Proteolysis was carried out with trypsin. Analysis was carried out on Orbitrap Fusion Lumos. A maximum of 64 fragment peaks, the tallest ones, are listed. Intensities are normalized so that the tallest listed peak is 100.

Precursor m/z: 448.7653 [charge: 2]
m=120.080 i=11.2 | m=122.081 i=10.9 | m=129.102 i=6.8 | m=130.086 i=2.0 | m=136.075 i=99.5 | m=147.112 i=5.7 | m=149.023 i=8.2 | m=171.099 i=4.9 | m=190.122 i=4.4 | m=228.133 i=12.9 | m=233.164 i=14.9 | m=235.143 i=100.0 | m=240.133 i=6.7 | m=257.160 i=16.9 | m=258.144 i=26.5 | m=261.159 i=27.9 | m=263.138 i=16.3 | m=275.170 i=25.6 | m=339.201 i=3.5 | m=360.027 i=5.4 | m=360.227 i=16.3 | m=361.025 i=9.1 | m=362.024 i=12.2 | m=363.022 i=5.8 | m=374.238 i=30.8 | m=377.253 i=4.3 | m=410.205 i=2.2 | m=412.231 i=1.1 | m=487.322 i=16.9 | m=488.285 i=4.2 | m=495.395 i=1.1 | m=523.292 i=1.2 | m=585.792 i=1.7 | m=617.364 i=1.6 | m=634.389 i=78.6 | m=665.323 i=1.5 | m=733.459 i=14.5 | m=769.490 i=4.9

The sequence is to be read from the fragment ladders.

The precursor ion at m/z 448.7653 carries charge 2+, so its neutral mass is 895.516 Da.

Reading from the C-terminal end, the y series starts at water plus a proton (19.018):
y1 147.112: +128.094 = K
y2 275.170: +128.058 = Q
y3 374.238: +99.068 = V
y4 487.322: +113.084 = L/I
y5 634.389: +147.067 = F
y6 733.459: +99.070 = V
Intact peptide (MH+) less the final y ion: 163.06 = Y

b series (read from the N-terminus; start 1.007, a proton):
b2 263.138: +262.131 = possibly V + Y
b3 410.205: +147.067 = F
b4 523.292: +113.087 = L/I
MH+ minus water minus the last b ion: 355.22 = residues not identified by this step

Matched to YVFLVQK, 895.517 Da calc. The steps do not tell L from I, so the letters chosen there are not shown by the ladders.

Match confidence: very high
Matched peaks: imm(F) 120.08 | y1-H2O 129.10 | y1-NH3 130.09 | imm(Y) 136.08 | y1 147.11 | int(VQ) 228.13 | int(FL-CO) 233.16 | a2 235.14 | y2-H2O 257.16 | y2-NH3 258.14 | int(FL) 261.16 | b2 263.14 | y2 275.17 | int(VFL) 360.23 | y3 374.24 | b3 410.21 | y4 487.32 | int(FLVQ) 488.29 | b4 523.29 | y5-NH3 617.36 | y5 634.39 | y6 733.46